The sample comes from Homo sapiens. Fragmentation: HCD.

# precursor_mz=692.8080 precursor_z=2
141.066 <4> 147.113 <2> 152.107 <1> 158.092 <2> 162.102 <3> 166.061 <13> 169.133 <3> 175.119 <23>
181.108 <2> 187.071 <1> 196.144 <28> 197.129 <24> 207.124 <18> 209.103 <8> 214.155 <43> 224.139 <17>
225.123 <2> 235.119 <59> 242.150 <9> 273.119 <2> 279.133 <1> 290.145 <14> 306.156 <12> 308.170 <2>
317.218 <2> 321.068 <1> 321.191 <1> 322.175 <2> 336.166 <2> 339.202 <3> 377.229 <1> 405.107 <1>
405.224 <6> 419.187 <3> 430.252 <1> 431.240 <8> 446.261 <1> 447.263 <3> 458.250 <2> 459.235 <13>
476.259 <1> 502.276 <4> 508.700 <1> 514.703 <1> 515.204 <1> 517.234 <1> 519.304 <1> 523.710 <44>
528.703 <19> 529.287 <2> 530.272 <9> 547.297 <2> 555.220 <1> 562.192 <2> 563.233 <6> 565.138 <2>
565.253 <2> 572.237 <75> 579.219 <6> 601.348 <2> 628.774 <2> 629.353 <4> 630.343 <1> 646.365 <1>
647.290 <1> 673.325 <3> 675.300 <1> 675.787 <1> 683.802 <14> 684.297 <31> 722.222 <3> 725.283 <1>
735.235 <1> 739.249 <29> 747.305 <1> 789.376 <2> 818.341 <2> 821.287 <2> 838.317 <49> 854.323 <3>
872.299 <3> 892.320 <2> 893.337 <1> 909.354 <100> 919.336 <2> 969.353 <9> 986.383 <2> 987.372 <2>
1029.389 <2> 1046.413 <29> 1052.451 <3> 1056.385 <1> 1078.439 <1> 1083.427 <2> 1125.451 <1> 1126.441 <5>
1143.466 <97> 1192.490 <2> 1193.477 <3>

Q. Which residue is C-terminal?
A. Arginine, i.e. R.

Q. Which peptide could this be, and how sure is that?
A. QLPHAVC(cam)C(cam)EDR
P(correct): 99%
Alternative assignments: none in contention

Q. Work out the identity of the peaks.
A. 158.092: y_1-NH3, 175.119: y_1, 181.108: internal HA-CO, 207.124: internal PH-CO, 209.103: internal HA, 214.155: a_2, 224.139: b_2-H2O, 225.123: b_2-NH3, 235.119: internal PH, 242.150: b_2, 273.119: y_2-NH3, 290.145: y_2, 306.156: internal PHA, 308.170: internal HAV, 321.068: internal C(cam)C(cam), 321.191: b_3-H2O, 322.175: b_3-NH3, 339.202: b_3, 405.107: internal C(cam)ED, 405.224: internal PHAV, 419.187: y_3, 458.250: b_4-H2O, 459.235: b_4-NH3, 476.259: b_4, 514.703: y_8-H2O^2, 515.204: y_8-H2O^2 13C, 519.304: a_5, 523.710: y_8^2, 529.287: b_5-H2O, 530.272: b_5-NH3, 547.297: b_5, 562.192: y_4-NH3, 563.233: y_9-H2O^2, 565.138: internal C(cam)C(cam)ED, 565.253: internal PHAVC(cam), 572.237: y_9^2, 579.219: y_4, 628.774: y_10^2, 646.365: b_6, 683.802: parent-H2O^2, 684.297: parent-NH3^2, 722.222: y_5-NH3, 725.283: internal PHAVC(cam)C(cam), 739.249: y_5, 789.376: b_7-NH3, 821.287: y_6-NH3, 838.317: y_6, 892.320: y_7-NH3, 909.354: y_7, 1029.389: y_8-NH3, 1046.413: y_8, 1078.439: b_9-NH3, 1125.451: y_9-H2O, 1126.441: y_9-NH3, 1143.466: y_9, 1192.490: b_10-H2O, 1193.477: b_10-NH3